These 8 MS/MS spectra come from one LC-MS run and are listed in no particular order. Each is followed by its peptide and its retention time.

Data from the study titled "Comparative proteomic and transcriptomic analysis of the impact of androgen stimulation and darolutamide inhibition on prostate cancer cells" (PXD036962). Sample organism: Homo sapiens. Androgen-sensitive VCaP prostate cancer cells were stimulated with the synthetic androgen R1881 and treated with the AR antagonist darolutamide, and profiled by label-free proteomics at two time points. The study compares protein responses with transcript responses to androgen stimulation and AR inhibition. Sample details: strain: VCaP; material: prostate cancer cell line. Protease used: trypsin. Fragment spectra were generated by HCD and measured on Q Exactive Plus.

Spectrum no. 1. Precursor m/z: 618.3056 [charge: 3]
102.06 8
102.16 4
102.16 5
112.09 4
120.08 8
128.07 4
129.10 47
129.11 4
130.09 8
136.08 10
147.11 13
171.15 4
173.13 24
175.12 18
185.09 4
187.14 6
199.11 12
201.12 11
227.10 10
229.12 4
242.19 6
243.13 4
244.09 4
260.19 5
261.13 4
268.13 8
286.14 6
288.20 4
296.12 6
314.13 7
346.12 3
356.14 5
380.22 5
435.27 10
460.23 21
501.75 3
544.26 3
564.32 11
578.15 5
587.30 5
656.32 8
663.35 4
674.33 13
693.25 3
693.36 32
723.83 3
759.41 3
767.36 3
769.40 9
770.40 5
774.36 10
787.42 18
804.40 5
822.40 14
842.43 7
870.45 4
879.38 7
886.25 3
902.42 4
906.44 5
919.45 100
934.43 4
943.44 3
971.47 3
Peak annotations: {"imm E": 102.06, "imm R-NH3": 112.09, "imm F": 120.08, "int SL-CO": 173.13, "y1": 175.12, "int PE-CO": 199.11, "int SL": 201.12, "int PE": 227.10, "b2": 242.19, "int LM[+15.9949]": 261.13, "y2": 288.20, "int TED": 346.12, "int PEE": 356.14, "y3": 435.27, "y7(2+)": 460.23, "y4": 564.32, "b5": 587.30, "b6-H2O": 656.32, "b6": 674.33, "y5": 693.36, "b7-H2O": 769.40, "b7-NH3": 770.40, "b7": 787.42, "y6-H2O": 804.40, "y6": 822.40, "b8-CH4SO": 870.45, "y7-NH3": 902.42, "y7": 919.45}
Plausible peptides:
#1 LKTEDSLM[+15.9949]PEEEFLR, firm
Recorded at 62.1 min

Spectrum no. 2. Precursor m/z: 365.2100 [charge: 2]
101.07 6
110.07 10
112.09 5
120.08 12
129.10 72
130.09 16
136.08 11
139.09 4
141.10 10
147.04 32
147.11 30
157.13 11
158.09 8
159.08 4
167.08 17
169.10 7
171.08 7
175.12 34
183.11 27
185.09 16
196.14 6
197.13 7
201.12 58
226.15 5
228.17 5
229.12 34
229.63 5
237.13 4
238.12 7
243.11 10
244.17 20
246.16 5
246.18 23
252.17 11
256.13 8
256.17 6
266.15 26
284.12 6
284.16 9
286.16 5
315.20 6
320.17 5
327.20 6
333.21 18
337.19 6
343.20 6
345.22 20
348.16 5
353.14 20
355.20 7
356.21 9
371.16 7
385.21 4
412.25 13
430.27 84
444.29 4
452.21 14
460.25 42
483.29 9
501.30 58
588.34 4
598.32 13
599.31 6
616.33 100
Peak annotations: {"y1-H2O": 129.10, "y1-NH3": 130.09, "int AP-CO": 141.10, "y1": 147.11, "int PS-H2O": 167.08, "int AP": 169.10, "int PS": 185.09, "a2": 201.12, "y2-H2O": 228.17, "b2": 229.12, "int APS-H2O": 238.12, "y2": 246.18, "int APS": 256.13, "int PSV-H2O": 266.15, "int DAP": 284.12, "int PSV": 284.16, "y3-H2O": 315.20, "y3": 333.21, "int APSV": 355.20, "int DAPS": 371.16, "y4-H2O": 412.25, "y4": 430.27, "y5-H2O": 483.29, "y5": 501.30, "y6-H2O": 598.32, "y6": 616.33}
Plausible peptides:
#1 IDAPSVK, firm
Recorded at 30.6 min

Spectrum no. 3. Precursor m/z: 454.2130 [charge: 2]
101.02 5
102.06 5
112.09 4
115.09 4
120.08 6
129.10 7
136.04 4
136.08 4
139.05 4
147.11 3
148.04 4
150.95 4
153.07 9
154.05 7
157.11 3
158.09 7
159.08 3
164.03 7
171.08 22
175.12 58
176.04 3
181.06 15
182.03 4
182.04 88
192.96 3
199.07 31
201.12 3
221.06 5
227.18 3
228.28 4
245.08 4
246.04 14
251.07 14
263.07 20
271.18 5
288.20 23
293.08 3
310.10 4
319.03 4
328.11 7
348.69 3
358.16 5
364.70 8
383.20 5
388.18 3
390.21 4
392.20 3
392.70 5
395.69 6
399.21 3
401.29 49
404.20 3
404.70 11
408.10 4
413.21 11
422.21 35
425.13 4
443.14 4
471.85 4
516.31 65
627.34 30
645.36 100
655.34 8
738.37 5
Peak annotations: {"imm E": 102.06, "imm R-NH3": 112.09, "y1-H2O": 157.11, "y1-NH3": 158.09, "y1": 175.12, "b2-CH4SO": 199.07, "int LL": 227.18, "int ED": 245.08, "b2": 263.07, "y2-NH3": 271.18, "y2": 288.20, "b3-CH4SO": 328.11, "int EDL": 358.16, "y6-NH3(2+)": 388.18, "y3": 401.29, "p-CH4SO(2+)": 422.21, "b4-CH4SO": 443.14, "y4": 516.31, "y5-H2O": 627.34, "y5": 645.36}
Plausible peptides:
#1 DM[+15.9949]EDLLR, firm
Recorded at 62.9 min

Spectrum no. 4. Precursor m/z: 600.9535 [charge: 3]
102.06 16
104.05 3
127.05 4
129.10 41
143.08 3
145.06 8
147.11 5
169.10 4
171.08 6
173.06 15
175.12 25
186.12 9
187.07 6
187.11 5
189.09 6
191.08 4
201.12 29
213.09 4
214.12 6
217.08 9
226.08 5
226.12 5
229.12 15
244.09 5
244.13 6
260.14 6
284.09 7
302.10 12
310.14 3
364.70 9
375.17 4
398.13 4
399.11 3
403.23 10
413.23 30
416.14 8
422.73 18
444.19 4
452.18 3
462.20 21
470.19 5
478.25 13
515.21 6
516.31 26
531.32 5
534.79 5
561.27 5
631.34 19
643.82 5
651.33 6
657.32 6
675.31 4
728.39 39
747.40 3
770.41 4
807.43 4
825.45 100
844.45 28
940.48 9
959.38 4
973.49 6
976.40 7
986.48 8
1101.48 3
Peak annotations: {"imm E": 102.06, "imm M": 104.05, "a2": 145.06, "int VS-H2O": 169.10, "b2": 173.06, "y1": 175.12, "int NV-CO": 186.12, "int GE": 187.07, "int VS": 187.11, "int DL-CO": 201.12, "int DP": 213.09, "int NV": 214.12, "int EN-H2O": 226.08, "int DL": 229.12, "int EN": 244.09, "int KD": 244.13, "int MK": 260.14, "b3-H2O": 284.09, "b3": 302.10, "int DPP": 310.14, "y6(2+)": 364.70, "int MKD": 375.17, "b4-H2O": 398.13, "b4-NH3": 399.11, "y3": 403.23, "y7(2+)": 413.23, "b4": 416.14, "int SMKD": 462.20, "b5": 515.21, "y4": 516.31, "y9(2+)": 534.79, "y5": 631.34, "y11(2+)": 643.82, "int PPDLLD": 651.33, "y6": 728.39, "y7-H2O": 807.43, "y7": 825.45, "y8": 940.48, "b9-NH3": 959.38, "b9": 976.40}
Plausible peptides:
#1 DGENVSMKDPPDLLDR, firm
Recorded at 56.4 min

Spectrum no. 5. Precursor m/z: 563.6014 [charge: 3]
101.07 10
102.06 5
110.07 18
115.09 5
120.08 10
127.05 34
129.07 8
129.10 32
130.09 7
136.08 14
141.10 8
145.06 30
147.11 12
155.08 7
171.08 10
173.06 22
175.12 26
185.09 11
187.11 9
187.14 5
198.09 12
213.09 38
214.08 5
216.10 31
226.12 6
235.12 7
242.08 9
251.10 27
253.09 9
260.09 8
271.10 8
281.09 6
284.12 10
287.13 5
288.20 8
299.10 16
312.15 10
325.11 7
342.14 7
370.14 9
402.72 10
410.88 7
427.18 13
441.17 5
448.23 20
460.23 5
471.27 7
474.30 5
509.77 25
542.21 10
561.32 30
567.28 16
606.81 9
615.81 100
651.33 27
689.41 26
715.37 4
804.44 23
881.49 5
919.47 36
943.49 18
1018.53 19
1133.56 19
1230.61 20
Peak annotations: {"int GA-CO": 101.07, "int GA": 129.07, "a2": 145.06, "b2": 173.06, "y1": 175.12, "int PD-CO": 185.09, "int SGA-H2O": 198.09, "int PD": 213.09, "int SGA": 216.10, "b3-H2O": 242.08, "b3": 260.09, "int APD": 284.12, "int SGAA": 287.13, "y2": 288.20, "b4-H2O": 299.10, "int PDV": 312.15, "b5-H2O": 370.14, "y6(2+)": 402.72, "int PDVD": 427.18, "b6-H2O": 441.17, "y3": 448.23, "y7(2+)": 460.23, "y8(2+)": 509.77, "int PDVDD": 542.21, "y4": 561.32, "y9(2+)": 567.28, "y10-H2O(2+)": 606.81, "y10(2+)": 615.81, "y11(2+)": 651.33, "y5": 689.41, "y13(2+)": 715.37, "y6": 804.44, "y7": 919.47, "y8": 1018.53, "y9": 1133.56, "y10": 1230.61}
Plausible peptides:
#1 GDSGAAPDVDDKLC[+57.0215]LR, firm
Recorded at 47.6 min

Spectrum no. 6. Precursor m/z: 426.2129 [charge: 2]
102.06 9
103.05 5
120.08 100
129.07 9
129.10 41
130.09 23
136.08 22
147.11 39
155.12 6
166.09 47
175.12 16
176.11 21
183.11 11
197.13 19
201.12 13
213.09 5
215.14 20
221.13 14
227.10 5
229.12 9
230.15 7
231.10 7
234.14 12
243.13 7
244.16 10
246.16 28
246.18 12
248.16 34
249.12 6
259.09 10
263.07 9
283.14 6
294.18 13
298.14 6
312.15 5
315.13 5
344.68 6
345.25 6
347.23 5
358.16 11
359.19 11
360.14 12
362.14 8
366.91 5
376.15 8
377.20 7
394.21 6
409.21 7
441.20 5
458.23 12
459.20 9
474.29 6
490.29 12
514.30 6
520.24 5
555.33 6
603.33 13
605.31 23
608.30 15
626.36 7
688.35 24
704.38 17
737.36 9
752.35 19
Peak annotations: {"imm E": 102.06, "y1-H2O": 129.10, "y1-NH3": 130.09, "y1": 147.11, "b2-CH4SO": 183.11, "y2-H2O": 230.15, "y2": 248.16, "b3-CH4SO": 298.14, "int DLE": 358.16, "y3-H2O": 359.19, "b3": 362.14, "int M[+15.9949]DL": 376.15, "y3": 377.20, "p-CH4SO(2+)": 394.21, "y4": 490.29, "y5": 605.31, "y6-CH4SO": 688.35, "y6": 752.35}
Plausible peptides:
#1 VM[+15.9949]DLETK, firm
Looks chimeric with: FTEEVVK [z=2] - y2 246.18, b2 249.12, y3 345.25, y4 474.29, y5 603.33, y6 704.38
Recorded at 35.7 min

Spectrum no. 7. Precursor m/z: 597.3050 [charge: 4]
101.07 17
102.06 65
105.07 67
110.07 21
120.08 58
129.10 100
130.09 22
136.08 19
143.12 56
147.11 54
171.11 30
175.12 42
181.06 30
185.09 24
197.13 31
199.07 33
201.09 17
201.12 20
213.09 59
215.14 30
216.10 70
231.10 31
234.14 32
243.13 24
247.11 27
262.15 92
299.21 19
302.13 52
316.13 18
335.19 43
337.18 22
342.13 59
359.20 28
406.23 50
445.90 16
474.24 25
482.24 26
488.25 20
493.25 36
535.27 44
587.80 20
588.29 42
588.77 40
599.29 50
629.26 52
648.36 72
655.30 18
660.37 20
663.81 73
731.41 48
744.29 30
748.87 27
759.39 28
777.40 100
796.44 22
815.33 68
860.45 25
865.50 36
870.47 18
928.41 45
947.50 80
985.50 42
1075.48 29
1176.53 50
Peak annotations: {"imm Q": 101.07, "imm E": 102.06, "y1-H2O": 129.10, "y1-NH3": 130.09, "y1": 147.11, "y2": 234.14, "b3": 299.21, "int EAT": 302.13, "y3": 335.19, "int PDE": 342.13, "y4": 406.23, "b9(2+)": 493.25, "y5": 535.27, "b11(2+)": 599.29, "y6": 648.36, "b12-NH3(2+)": 655.30, "b12(2+)": 663.81, "b14(2+)": 748.87, "y7-H2O": 759.39, "y7": 777.40, "b8": 870.47, "y9": 947.50, "b9": 985.50}
Plausible peptides:
#1 KAVKEEGQDPDEIGIELEATSK, firm
Recorded at 52.4 min

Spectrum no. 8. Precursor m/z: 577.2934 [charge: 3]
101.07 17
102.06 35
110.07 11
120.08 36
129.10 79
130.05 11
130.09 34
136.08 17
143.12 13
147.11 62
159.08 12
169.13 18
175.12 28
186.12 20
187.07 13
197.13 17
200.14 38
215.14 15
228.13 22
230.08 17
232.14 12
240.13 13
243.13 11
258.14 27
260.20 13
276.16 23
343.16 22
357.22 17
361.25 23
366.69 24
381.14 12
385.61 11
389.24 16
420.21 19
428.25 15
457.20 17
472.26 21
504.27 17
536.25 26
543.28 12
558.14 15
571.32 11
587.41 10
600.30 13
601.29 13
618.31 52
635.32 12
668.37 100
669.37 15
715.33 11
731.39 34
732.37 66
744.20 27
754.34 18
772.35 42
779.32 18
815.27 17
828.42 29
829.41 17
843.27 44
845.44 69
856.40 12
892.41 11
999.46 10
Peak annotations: {"imm E": 102.06, "y1-H2O": 129.10, "y1-NH3": 130.09, "y1": 147.11, "b2": 186.12, "int GDG": 230.08, "y2-H2O": 258.14, "y2": 276.16, "int LND": 343.16, "y3": 389.24, "b4": 428.25, "int NLND": 457.20, "y4": 504.27, "b5": 543.28, "b6": 600.30, "y5-NH3": 601.29, "y5": 618.31, "b7": 715.33, "y6": 731.39, "b8-H2O": 754.34, "b8": 772.35, "y7": 845.44, "b10": 999.46}
Plausible peptides:
#1 GKLEDGDGINLNDIEK, firm
Recorded at 55.7 min